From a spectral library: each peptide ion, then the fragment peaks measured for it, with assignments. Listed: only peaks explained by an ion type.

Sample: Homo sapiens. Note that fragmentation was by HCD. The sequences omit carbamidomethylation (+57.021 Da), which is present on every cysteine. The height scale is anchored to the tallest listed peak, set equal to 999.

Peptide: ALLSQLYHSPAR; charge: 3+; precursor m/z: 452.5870
101.07	208	imm Q
110.07	169	imm H
136.08	336	imm Y
157.13	999	a2
173.13	127	internal-LS-CO
175.12	268	y1
185.13	341	b2
201.12	112	internal-LS
216.10	260	internal-SQ
284.15	85	y5++
311.17	83	internal-LSQ-H2O
329.18	203	internal-LSQ
343.21	177	y3
365.68	61	y6++
422.23	65	y7++
430.24	324	y4
477.25	79	y8-H2O++
477.75	118	y8-NH3++
520.77	71	y9-H2O++
529.77	379	y9++
567.30	360	y5
577.30	71	y10-H2O++
586.31	268	y10++
730.36	388	y6
843.44	182	y7
Certainty: 0.99

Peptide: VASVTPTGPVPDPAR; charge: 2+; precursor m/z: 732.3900
143.12	25	a2
159.11	45	internal-SV-CO
171.11	79	b2
173.13	25	internal-VT-CO
175.12	58	y1
187.11	21	internal-SV
201.12	23	internal-VT
240.13	173	b3-H2O
258.14	105	b3
270.14	41	internal-SVT-H2O
288.15	60	internal-SVT
339.20	78	b4-H2O
343.21	364	y3
359.19	28	internal-ASVT
440.25	93	b5-H2O
452.25	45	internal-PTGPV
458.26	52	b5
503.77	197	y10++
554.29	130	y11++
751.41	116	y7
808.43	122	y8
909.48	79	y9
988.52	22	y10-H2O
1006.53	999	y10
1107.58	256	y11
1293.68	50	y13
Certainty: 0.90

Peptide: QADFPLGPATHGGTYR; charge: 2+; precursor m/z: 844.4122
120.08	389	imm F
155.08	59	internal-GP
175.12	51	y1
183.08	63	b2-NH3
200.10	94	b2
268.16	56	internal-PLG
297.12	272	b3-H2O
298.10	64	b3-NH3
315.13	278	b3
434.20	94	a4
445.17	55	b4-NH3
462.20	90	b4
508.75	67	y10++
542.22	61	b5-NH3
553.27	183	y5
565.29	52	y11++
613.82	544	y12++
687.35	159	y13++
687.85	234	y13++ iso1
690.33	191	y6
791.38	100	y7
835.40	182	precursor-H2O++
835.90	596	precursor-NH3++
959.46	476	y9
1016.49	574	y10
1129.57	202	y11
1226.62	999	y12
Certainty: 0.99

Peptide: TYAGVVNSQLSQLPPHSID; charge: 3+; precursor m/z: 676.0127
216.10	63	internal-SQ
237.12	240	a2
265.12	151	b2
329.18	41	internal-SQL
333.17	191	y6++
336.16	55	b3
389.71	25	y7++
419.20	24	internal-PPHS
464.25	37	a5
471.22	43	y4
474.24	49	b5-H2O
492.25	98	b5
568.27	56	y5
573.31	29	b6-H2O
591.32	54	b6
665.33	999	y6
778.41	133	y7
889.44	44	y8-NH3
902.45	34	b9-H2O
903.43	44	b9-NH3
920.45	89	b9
993.50	134	y9
1033.54	43	b10
1106.58	32	y10
1230.61	24	b12-H2O
1231.60	39	b12-NH3
1248.61	56	b12
Certainty: 0.99

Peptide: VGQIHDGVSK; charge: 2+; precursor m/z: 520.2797
129.10	260	a2
130.09	140	y1-NH3
147.11	199	y1
157.10	158	b2
186.09	175	internal-GQ
216.13	108	y2-H2O
234.14	371	y2
285.16	584	b3
390.23	311	y4
409.18	114	internal-HDGV
433.23	249	y8-H2O++
433.72	337	y8-NH3++
442.23	84	y8++
462.23	88	y9-NH3++
470.75	833	y9++
505.26	355	y5
511.28	93	precursor-H2O++
511.77	142	precursor-NH3++
535.30	100	b5
624.31	105	y6-H2O
642.32	999	y6
650.33	129	b6
707.35	151	b7
755.40	535	y7
806.41	183	b8
893.45	84	b9
940.48	269	y9
Certainty: 0.99